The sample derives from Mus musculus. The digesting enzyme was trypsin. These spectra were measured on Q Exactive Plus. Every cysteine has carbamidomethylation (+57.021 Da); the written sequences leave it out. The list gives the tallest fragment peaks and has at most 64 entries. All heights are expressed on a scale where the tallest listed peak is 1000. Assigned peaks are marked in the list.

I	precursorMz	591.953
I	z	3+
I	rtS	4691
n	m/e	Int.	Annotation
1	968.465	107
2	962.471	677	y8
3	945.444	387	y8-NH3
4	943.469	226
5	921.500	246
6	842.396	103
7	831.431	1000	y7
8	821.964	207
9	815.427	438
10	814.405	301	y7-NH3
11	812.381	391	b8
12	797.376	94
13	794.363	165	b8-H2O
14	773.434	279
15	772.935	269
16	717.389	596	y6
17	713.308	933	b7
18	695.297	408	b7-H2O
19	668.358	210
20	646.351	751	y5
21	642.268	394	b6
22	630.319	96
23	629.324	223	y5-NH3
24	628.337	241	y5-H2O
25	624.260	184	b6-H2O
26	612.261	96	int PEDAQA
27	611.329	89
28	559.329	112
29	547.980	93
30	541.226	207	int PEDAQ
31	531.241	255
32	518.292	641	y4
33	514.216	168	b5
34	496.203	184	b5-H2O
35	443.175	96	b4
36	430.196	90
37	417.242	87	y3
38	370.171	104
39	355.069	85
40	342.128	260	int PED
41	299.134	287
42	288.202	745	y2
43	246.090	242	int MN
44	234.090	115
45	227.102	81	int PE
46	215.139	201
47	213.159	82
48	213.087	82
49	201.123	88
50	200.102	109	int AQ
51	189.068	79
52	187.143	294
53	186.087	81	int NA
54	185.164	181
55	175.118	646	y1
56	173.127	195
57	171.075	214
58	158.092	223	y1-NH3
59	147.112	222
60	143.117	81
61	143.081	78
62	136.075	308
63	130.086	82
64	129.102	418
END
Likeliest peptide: TPEDAQAVMNAQTEIR (high)
PTMs: none
Formula: C72H120N22O28S
Monoisotopic mass: 1772.8363 Da
Explained intensity: 63%
Bonds covered: 12 of 15
Protein's organism: Mus musculus
Neutral mass: 1772.837 Da
Residues whose order the peaks leave open: T1-D4